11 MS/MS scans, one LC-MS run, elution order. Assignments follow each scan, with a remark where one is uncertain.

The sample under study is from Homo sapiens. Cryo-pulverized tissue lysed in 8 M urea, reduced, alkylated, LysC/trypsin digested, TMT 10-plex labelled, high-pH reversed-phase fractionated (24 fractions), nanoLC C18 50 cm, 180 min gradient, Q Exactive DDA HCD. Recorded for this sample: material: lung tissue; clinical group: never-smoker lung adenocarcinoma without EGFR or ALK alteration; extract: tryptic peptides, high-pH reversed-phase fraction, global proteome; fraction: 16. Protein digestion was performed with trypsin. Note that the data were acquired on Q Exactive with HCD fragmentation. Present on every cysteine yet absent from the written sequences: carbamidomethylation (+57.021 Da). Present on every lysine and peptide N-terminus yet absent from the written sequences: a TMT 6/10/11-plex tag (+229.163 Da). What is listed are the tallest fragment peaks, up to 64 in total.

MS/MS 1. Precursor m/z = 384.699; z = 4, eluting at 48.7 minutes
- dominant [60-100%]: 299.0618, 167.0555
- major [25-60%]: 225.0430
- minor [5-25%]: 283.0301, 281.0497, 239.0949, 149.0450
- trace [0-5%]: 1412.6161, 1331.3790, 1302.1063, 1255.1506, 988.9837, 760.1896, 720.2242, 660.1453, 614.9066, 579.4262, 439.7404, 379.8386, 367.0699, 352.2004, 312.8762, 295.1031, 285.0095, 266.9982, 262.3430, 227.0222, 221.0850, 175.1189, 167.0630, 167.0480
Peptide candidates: unassigned
Observed mass: 1534.767 Da

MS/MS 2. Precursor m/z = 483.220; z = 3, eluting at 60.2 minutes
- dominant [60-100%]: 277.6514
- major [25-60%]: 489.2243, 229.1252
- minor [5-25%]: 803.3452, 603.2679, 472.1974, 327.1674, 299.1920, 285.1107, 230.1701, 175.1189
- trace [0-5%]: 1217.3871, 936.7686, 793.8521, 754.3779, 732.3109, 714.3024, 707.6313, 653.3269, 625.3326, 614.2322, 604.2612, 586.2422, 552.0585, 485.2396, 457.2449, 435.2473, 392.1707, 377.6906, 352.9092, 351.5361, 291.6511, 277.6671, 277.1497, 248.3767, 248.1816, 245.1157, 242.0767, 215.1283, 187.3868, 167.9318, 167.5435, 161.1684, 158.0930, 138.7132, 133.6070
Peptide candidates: no reliable match
Observed mass: 1446.638 Da

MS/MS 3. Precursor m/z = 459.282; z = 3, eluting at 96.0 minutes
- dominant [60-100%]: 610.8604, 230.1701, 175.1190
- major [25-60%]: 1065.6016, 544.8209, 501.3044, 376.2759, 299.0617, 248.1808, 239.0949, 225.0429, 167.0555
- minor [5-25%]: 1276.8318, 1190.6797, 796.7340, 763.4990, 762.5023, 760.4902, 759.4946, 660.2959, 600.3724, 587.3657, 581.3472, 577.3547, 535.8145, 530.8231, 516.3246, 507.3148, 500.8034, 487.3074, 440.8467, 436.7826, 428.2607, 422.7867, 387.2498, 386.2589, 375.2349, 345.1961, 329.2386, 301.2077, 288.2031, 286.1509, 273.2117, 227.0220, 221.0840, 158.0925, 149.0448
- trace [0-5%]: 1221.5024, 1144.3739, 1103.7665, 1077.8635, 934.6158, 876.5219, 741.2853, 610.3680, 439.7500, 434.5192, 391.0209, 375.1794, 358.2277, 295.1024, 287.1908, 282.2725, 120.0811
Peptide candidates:
1. DKAVESLR, 85%
Chemical formula: C54[13C]8H108N14[15N]2O18; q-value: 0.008; Observed mass: 1374.824 Da
Explained peaks: 175.1190 (y1), 288.2031 (y2), 375.2349 (y3), 516.3246 (y7^2), 345.1961 (b1), 387.2498 (b3^2), 436.7826 (b4^2), 501.3044 (b5^2), 544.8209 (b6^2), 158.0925 (y1-17), 507.3148 (y7-18^2), 535.8145 (b6-18^2), 230.1701 (cleaved tag)

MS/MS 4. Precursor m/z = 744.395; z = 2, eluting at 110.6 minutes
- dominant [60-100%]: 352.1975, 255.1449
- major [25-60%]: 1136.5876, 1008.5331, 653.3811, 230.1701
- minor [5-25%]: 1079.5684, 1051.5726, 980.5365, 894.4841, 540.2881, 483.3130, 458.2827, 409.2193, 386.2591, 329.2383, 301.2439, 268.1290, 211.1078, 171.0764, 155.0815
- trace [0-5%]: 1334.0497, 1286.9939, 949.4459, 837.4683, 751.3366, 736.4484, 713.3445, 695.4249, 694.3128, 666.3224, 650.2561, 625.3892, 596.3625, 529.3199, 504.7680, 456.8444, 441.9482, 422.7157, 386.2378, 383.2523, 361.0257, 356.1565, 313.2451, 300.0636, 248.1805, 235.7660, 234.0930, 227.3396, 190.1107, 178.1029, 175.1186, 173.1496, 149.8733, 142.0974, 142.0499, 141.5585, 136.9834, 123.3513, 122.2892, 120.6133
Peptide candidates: unknown
Observed mass: 1486.775 Da

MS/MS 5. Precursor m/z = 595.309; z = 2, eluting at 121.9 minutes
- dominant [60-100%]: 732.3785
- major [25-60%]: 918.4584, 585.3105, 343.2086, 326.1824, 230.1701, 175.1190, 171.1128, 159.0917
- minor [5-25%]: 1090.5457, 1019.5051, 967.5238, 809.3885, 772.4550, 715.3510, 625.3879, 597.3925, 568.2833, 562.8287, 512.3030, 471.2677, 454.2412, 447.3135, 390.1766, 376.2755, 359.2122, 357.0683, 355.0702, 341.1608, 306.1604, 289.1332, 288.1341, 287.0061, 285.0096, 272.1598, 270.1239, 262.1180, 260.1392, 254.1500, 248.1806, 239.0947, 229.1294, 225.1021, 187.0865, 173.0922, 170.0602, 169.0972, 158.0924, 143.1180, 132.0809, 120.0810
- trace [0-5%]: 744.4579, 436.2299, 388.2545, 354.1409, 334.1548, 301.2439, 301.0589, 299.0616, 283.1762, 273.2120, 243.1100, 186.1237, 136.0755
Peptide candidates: unidentified
Observed mass: 1188.603 Da

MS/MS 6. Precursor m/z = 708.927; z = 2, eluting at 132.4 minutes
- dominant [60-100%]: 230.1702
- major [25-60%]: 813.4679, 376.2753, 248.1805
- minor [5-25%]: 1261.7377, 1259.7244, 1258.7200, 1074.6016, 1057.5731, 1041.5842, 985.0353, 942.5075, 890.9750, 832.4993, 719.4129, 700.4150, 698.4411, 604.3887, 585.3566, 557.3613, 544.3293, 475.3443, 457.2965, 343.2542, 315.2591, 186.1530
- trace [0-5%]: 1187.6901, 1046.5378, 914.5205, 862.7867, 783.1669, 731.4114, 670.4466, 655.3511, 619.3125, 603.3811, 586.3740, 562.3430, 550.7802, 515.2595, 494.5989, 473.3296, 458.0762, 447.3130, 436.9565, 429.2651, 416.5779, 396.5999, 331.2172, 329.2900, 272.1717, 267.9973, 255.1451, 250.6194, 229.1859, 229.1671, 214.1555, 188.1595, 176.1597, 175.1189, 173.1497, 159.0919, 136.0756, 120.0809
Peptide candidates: no peptide assigned
Observed mass: 1415.839 Da

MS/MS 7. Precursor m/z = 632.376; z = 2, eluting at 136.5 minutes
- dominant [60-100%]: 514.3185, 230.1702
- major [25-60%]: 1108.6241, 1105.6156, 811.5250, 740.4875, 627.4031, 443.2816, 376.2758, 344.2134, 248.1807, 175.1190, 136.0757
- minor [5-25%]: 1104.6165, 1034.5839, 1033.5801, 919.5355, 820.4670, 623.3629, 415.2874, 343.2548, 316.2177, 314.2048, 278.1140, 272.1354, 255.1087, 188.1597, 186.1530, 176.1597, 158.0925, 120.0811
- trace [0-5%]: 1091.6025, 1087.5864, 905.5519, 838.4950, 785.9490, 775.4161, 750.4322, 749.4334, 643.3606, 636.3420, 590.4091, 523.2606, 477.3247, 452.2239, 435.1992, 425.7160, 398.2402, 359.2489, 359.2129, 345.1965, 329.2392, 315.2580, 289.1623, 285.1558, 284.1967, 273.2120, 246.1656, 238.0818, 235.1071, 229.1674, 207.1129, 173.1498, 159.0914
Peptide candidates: unknown
Observed mass: 1262.737 Da

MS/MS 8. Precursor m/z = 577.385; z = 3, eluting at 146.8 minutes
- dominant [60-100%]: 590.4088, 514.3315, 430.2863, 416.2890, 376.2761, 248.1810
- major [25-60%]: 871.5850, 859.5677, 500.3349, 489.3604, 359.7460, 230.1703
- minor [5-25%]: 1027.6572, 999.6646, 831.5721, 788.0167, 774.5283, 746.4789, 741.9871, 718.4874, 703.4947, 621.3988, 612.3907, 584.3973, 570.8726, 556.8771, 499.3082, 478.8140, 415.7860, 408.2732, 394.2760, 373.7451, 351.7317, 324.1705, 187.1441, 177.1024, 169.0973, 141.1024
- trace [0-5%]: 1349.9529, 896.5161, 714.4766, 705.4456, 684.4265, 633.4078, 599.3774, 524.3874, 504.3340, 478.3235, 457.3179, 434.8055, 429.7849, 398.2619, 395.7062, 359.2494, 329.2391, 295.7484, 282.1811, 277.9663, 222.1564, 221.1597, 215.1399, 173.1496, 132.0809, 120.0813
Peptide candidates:
1. EKITPLTLK, 40%
Observed mass: 1729.133 Da
Explained peaks: 376.2761 (y1), 489.3604 (y2), 590.4088 (y3), 703.4947 (y4), 1027.6572 (b5), 514.3315 (b5^2), 570.8726 (b6^2), 621.3988 (b7^2), 359.2494 (y1-17), 612.3907 (b7-18^2), 999.6646 (a5), 230.1703 (cleaved tag)

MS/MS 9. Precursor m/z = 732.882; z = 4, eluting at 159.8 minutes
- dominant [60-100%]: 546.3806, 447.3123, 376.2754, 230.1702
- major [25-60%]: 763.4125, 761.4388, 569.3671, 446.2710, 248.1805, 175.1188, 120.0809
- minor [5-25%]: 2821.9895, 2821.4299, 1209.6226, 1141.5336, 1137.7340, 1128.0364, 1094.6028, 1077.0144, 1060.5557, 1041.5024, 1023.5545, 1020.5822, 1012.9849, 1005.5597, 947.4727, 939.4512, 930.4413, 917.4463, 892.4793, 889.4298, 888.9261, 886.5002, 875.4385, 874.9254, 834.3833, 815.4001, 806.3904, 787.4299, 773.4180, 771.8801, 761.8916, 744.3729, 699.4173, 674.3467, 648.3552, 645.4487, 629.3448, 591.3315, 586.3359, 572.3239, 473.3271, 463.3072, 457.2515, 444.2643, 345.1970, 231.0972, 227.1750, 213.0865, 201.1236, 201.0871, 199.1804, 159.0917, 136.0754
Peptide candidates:
1. DVQGWGENDRGVSFTFGADVVSK, 90%
Chemical formula: C124[13C]8H200N32[15N]2O41; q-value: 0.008; Protein match: Serine/threonine-protein phosphatase PP1-beta catalytic subunit (PPP1CB, P62140); Observed mass: 2927.499 Da
Explained peaks: 376.2754 (y1), 463.3072 (y2), 345.1970 (b1), 444.2643 (b2), 572.3239 (b3), 629.3448 (b4), 771.8801 (b12^2), 815.4001 (b13^2), 888.9261 (b14^2), 939.4512 (b15^2), 1012.9849 (b16^2), 1041.5024 (b17^2), 1077.0144 (b18^2), 763.4125 (y13-17^2), 806.3904 (b13-18^2), 930.4413 (b15-18^2), 120.0809 (Imm-F), 159.0917 (Imm-W), 230.1702 (cleaved tag), 889.4298 (b14^2 M+1)

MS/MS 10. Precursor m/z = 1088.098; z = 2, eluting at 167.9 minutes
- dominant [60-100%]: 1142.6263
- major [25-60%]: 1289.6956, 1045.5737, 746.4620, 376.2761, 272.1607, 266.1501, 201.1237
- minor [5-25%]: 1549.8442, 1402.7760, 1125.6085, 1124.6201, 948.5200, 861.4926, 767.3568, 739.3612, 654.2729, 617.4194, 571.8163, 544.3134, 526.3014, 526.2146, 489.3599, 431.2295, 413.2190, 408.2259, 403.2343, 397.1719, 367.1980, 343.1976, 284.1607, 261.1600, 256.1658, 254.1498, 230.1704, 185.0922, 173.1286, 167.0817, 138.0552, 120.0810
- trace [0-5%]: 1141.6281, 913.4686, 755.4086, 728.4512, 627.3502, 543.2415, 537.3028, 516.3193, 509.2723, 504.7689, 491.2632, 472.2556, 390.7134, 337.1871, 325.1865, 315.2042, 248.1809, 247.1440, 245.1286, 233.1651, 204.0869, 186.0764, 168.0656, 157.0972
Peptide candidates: no peptide assigned
Observed mass: 2174.181 Da

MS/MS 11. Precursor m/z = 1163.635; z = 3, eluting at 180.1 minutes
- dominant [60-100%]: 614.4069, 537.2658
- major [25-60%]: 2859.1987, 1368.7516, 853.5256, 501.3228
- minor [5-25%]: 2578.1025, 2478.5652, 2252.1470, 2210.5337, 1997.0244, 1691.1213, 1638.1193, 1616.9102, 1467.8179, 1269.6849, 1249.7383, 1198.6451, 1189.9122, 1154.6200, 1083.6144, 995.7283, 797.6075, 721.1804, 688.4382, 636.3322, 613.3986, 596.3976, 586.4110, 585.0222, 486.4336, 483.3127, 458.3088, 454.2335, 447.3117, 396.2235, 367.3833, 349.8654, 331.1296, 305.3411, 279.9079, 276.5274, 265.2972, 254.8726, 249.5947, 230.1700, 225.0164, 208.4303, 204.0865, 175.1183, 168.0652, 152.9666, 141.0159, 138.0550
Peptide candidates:
1. ALSIPPNIDVLLCEQEVVADETPAVQAVLR, 90%
Chemical formula: C151[13C]4H259N38[15N]O49S; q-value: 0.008; Protein match: ATP-binding cassette sub-family F member 1 (ABCF1, Q8NE71); Observed mass: 3487.883 Da
Explained peaks: 175.1183 (y1), 458.3088 (y4), 853.5256 (y8), 1083.6144 (y10), 1198.6451 (y11), 1269.6849 (y12), 1368.7516 (y13), 1467.8179 (y14), 501.3228 (b3), 614.4069 (b4), 1249.7383 (b10), 483.3127 (b3-18), 596.3976 (b4-18), 586.4110 (a4), 396.2235 (internal PAVQ), 537.2658 (internal PPNID), 636.3322 (internal PPNIDV), 230.1700 (cleaved tag)